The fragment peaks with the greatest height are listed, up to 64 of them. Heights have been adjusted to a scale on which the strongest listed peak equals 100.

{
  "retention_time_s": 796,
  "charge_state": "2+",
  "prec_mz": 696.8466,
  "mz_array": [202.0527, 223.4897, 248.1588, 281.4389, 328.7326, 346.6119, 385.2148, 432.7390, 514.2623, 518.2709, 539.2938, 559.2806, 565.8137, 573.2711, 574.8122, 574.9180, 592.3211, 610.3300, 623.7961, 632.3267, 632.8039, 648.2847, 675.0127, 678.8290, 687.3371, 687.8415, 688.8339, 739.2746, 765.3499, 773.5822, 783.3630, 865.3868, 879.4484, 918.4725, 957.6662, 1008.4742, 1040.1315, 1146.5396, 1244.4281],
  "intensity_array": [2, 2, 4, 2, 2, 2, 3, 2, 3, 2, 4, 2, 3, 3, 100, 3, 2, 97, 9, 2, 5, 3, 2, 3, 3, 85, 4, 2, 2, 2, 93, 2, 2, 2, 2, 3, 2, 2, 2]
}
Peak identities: 248.1588 = y(2) | 610.3300 = y(5) | 518.2709 = y(9)^2 | 574.8122 = y(10)^2 | 632.3267 = y(11)^2 | 514.2623 = b(4) | 783.3630 = b(7) | 1008.4742 = b(9) | 573.2711 = b(10)^2 | 623.7961 = b(11)^2 | 592.3211 = y(5)-H2O | 765.3499 = b(7)-H2O | 687.8415 = p-H2O^2
Top hit: EDIRPGDPQHTK 99%
Molecular formula: C58H93N19O21
Precursor mass error: -0.5 ppm
Measured neutral mass: 1391.679 Da

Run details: Precursor fragmentation: HCD. Material: synthetic peptides.